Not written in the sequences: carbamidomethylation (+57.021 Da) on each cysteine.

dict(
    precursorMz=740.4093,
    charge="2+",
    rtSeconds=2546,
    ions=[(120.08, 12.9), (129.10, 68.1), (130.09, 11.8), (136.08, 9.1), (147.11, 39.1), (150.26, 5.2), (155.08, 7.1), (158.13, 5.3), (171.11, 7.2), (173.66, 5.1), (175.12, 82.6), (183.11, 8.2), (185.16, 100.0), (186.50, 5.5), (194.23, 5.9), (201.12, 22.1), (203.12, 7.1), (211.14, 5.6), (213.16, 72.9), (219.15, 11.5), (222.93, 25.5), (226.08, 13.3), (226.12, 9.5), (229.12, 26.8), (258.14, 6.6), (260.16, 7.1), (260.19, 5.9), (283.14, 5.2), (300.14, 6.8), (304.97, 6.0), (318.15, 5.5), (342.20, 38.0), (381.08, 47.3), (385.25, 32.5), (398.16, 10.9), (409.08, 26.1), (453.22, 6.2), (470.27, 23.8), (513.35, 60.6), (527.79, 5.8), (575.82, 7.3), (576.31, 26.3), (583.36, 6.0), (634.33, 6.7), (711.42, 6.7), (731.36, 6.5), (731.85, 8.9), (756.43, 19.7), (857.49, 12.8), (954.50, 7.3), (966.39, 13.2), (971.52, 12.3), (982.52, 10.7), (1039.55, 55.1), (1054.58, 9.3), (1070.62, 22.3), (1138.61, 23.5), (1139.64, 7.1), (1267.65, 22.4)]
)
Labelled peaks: 147.11 y1 +K, 470.27 y4 +HSV, 583.36 y5 +L, 711.42 y6 +Q, 982.52 y9 +GDV, 1039.55 y10 +G, 1138.61 y11 +V, 1267.65 y12 +E, 634.33 y12++, 213.16 b2 +LV, 342.20 b3 +E, 129.10 y1-H2O, 130.09 y1-NH3, 185.16 a2
Top candidate: LVEVGGDVQLHSVK
Conf.: secure
Monoisotopic mass: 1478.8093 Da; Explained intensity: 42%; Bond coverage: 8 of 13; Organism: Mus musculus; Measured neutral mass: 1478.804 Da; Order not shown by the fragments: L1-V2, G6-V8, H11-V13

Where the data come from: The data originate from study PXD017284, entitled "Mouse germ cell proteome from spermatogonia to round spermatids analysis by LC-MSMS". Sample from Mus musculus. Experimental condition: material: male germ cells; fraction: fraction 2. Protease used: trypsin. Instrument = Q Exactive HF; fragmentation = HCD.